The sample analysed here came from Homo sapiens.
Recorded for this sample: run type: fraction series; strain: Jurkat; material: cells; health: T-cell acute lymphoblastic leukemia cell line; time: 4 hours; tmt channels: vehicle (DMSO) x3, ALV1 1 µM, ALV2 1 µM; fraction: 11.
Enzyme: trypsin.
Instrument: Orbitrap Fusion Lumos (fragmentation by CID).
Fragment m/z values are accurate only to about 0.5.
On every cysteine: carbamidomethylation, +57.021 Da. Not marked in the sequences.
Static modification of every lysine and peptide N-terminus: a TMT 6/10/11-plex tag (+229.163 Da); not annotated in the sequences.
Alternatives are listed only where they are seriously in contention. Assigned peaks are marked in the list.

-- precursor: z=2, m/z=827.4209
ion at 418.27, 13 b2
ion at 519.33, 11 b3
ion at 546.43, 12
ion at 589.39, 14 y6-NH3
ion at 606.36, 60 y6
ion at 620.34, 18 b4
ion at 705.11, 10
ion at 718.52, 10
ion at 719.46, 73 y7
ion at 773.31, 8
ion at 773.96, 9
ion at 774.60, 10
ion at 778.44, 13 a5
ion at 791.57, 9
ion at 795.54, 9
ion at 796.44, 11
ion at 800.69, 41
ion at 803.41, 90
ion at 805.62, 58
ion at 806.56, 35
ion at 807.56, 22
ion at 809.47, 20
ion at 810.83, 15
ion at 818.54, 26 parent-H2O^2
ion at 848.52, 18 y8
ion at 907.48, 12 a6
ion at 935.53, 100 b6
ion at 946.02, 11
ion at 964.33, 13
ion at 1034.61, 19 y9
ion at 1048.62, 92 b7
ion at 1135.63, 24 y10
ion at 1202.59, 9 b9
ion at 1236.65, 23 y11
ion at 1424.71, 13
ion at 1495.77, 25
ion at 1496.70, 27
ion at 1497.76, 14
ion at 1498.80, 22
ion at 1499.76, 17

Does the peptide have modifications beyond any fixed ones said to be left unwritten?
None.

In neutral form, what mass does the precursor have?
Neutral mass = 2 × (m/z − 1.00728) = 1652.827 Da.

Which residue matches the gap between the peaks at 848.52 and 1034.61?
The step is 186.09; tryptophan (W) has residue mass 186.08 and matches it.

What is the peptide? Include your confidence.
GMTTWELPGGYGR
Conf.: 99%

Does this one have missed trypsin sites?
Zero.